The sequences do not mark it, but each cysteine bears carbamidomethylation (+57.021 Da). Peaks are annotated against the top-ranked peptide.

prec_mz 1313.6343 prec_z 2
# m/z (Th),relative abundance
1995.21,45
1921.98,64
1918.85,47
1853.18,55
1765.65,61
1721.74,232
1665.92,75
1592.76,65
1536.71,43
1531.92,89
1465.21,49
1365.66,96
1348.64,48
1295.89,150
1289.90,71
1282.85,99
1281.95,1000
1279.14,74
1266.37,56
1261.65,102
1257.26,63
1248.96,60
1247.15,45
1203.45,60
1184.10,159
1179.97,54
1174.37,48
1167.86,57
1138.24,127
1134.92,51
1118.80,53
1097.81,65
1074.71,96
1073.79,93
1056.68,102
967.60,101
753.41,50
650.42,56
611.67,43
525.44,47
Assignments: 1073.79 [y9] | 1365.66 [y11] | 1592.76 [y13] | 1721.74 [y14] | 1097.81 [y19++] | 1257.26 [y22++] | 1261.65 [b12] | 1056.68 [y9-NH3] | 1348.64 [y11-NH3] | 1536.71 [b14-NH3]
Interpretation: LM(ox)TAAQAAMEQVYEAEYVSLHVR
Confidence: fairly confident, 85%
Alternatives: LMTAAQAAM(ox)EQVYEAEYVSLHVR (doubtful, 5%)
Same sequence; the site is what is uncertain.
PTMs: oxidation on M2
Molecular formula: C114H180N30O37S2
Explained intensity: 23%
Backbone bonds with an ion: 6 of 22
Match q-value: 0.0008
Precursor neutral mass: 2625.254 Da
Order not fixed by the main ion series: M2-A4, A5-M9, Q11-V12, Y13-E14, A15-R23

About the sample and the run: Organism(s): Arabidopsis thaliana. Leaf proteins extracted in Tris buffer, Strep-Tactin XT affinity purification, biotin elution, SDS-PAGE whole-lane in-gel trypsin digestion; nanoLC C18 60 min gradient, Q Exactive HF data-dependent MS/MS, Proteome Discoverer Sequest HT. Sample details: material: leaf; time: 6 weeks after germination; medium: soil, short-day; extract: Strep-Tactin XT affinity pull-down eluate. Proteins were subjected to digestion with trypsin. Fragmentation was carried out by CID, with Q Exactive HF as the instrument. Fragment masses are of low resolution, good to about 0.5 m/z.